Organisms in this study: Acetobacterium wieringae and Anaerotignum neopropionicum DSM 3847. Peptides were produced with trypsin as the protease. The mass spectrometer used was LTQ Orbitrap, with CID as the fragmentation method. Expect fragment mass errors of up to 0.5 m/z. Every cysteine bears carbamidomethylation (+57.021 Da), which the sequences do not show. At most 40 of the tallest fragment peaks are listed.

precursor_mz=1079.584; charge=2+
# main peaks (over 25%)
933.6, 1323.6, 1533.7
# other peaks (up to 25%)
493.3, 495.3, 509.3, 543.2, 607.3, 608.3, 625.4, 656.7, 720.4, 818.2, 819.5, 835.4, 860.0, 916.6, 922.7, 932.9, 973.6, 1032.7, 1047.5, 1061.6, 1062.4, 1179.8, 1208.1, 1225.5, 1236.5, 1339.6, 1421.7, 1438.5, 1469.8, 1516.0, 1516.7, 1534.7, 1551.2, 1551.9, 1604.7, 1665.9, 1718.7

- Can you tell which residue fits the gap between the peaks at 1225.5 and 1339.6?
  They sit 114.1 apart, and that matches asparagine (N) (residue mass 114.0).

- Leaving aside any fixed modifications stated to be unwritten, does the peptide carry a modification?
  Reportable modification: yes; oxidation on M20.

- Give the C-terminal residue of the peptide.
  Residue: arginine (R).

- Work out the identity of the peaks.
  493.3,y4
607.3,y5 or b7-18
625.4,b7
720.4,y6
819.5,y7
835.4,b9
860.0,y16^2+
922.7,b10
933.6,y8
973.6,y19^2+
1032.7,y9
1179.8,y10
1225.5,b13
1236.5,y11
1323.6,y12
1339.6,b14
1421.7,b15-17
1438.5,b15
1516.7,y14-17
1533.7,y14
1551.9,b16
1604.7,y15
1665.9,b17
1718.7,y16

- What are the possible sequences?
  1. VLGGLNAPISGFVNVLNGNM(+15.99)R (confident)